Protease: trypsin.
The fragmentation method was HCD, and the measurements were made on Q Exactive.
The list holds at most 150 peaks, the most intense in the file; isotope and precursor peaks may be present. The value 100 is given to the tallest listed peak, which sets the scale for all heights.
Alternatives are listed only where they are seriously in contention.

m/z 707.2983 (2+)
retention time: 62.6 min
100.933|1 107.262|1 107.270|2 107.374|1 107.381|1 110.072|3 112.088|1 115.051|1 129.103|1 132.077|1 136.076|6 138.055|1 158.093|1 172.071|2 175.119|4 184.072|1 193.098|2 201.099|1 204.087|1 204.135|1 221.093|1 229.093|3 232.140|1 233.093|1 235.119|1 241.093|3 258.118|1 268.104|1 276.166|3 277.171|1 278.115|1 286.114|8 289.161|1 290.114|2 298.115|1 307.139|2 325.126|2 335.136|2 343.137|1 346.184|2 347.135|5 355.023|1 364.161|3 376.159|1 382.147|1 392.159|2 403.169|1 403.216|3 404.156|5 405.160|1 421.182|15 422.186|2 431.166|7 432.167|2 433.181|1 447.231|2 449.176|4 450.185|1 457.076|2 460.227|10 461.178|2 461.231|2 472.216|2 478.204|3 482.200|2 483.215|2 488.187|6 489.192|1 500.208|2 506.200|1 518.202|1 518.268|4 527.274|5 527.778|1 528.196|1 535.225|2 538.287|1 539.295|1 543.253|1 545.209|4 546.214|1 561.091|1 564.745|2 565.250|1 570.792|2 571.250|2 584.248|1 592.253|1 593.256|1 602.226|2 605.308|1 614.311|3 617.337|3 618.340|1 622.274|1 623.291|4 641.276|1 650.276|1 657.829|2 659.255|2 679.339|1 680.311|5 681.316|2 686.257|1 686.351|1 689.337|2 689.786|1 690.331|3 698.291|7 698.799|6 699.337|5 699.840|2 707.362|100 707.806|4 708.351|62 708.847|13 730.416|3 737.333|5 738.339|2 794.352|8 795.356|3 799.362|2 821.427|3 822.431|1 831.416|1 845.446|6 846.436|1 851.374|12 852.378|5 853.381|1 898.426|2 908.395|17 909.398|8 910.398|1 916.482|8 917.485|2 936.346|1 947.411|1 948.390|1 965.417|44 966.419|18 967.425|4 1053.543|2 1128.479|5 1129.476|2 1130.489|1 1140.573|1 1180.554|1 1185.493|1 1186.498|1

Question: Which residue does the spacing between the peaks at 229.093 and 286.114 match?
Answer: The peaks are 57.021 apart, matching glycine (G) with residue mass 57.021.

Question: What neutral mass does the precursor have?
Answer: Taking the proton mass 1.00728 off the m/z and then multiplying by 2 gives 1412.582 Da.

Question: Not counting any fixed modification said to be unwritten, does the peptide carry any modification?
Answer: No modifications to list.

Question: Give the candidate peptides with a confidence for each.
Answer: GGGGGYGGGGGGYGGGGGR
Confidence: very strong, 99%
Other candidates: none close

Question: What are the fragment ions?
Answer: 112.088 -> imm(R-NH3); 115.051 -> b2+; 136.076 -> imm(Y); 158.093 -> y1-NH3+; 172.071 -> b3+; 175.119 -> y1+; 193.098 -> internal-GY-CO; 201.099 -> a4+; 221.093 -> internal-GY; 229.093 -> b4+; 232.140 -> y2+; 258.118 -> a5+; 268.104 -> b5-H2O+; 278.115 -> internal-GGY; 286.114 -> b5+; 289.161 -> y3+; 335.136 -> internal-GGGY; 346.184 -> y4+; 421.182 -> a6+; 422.186 -> a6+ M+1; 431.166 -> b6-H2O+; 432.167 -> b6-H2O+ M+1; 449.176 -> b6+; 460.227 -> y6+; 461.231 -> y6+ M+1; 478.204 -> a7+; 483.215 -> y13++; 488.187 -> b7-H2O+; 489.192 -> b7-H2O+ M+1; 506.200 -> b7+; 545.209 -> b8-H2O+; 546.214 -> b8-H2O+ M+1; 564.745 -> y14++; 565.250 -> y14++ M+1; 593.256 -> y15++; 602.226 -> b9-H2O+; 623.291 -> y7+; 650.276 -> y17++; 659.255 -> b10-H2O+; 680.311 -> y8+; 681.316 -> y8+ M+1; 698.291 -> precursor-H2O++; 737.333 -> y9+; 738.339 -> y9+ M+1; 794.352 -> y10+; 795.356 -> y10+ M+1; 851.374 -> y11+; 852.378 -> y11+ M+1; 853.381 -> y11+ M+2; 908.395 -> y12+; 909.398 -> y12+ M+1; 910.398 -> y12+ M+2; 948.390 -> y13-NH3+; 965.417 -> y13+; 966.419 -> y13+ M+1; 967.425 -> y13+ M+2; 1128.479 -> y14+; 1129.476 -> y14+ M+1; 1130.489 -> y14+ M+2; 1185.493 -> y15+; 1186.498 -> y15+ M+1

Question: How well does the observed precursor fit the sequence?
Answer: +0.2 ppm, based on a calculated m/z of 707.2982.

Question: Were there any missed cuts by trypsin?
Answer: Count: 0.

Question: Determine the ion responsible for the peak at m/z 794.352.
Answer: That peak, m/z 794.352, is y10+: the last 10 residues (GGGYGGGGGR), charge 1+.

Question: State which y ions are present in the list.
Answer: y1, y2, y3, y4, y6, y7, y8, y9, y10, y11, y12, y13, y14, y15 and y17.